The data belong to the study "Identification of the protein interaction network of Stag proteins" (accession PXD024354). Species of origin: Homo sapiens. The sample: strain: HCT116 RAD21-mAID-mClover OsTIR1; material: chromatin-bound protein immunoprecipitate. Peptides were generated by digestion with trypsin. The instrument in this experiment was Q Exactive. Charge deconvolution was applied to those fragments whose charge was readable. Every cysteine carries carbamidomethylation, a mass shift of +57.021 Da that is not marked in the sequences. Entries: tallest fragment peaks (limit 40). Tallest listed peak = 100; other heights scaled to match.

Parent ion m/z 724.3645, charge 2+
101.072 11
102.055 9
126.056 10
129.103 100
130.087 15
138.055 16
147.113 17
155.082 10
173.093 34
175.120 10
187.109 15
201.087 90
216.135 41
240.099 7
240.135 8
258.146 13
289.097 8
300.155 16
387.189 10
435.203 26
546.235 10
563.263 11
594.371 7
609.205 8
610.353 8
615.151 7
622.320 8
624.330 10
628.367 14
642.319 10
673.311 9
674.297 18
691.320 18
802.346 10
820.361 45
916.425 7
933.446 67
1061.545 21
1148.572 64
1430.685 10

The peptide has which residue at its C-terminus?
Lysine [K].

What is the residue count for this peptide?
A total of 12 residues.

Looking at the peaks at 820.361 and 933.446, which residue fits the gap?
Peak-to-peak difference 113.085; matches leucine or isoleucine (L/I), residue mass 113.084.

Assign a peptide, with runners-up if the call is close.
AEVSKLEQQCQK
ID confidence: 0.99

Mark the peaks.
129.103 y1-H2O+; 201.087 b2+; 933.446 y7+; 1148.572 y9+; 820.361 y6+; 216.135 internal-SK; 173.093 a2+; 435.203 y3+; 1061.545 y8+; 691.320 y5+; 674.297 y5-NH3+; 147.113 y1+; 300.155 b3+; 130.087 y1-NH3+; 187.109 internal-VS; 628.367 b6+; 258.146 y2-NH3+; 563.263 y4+; 101.072 Imm-Q; 802.346 y6-H2O+; 624.330 y10++; 546.235 y4-NH3+; 387.189 b4+; 102.055 Imm-E; 289.097 internal-QC; 610.353 b6-H2O+; 916.425 y7-NH3+

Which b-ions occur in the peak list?
b2, b3, b4 and b6.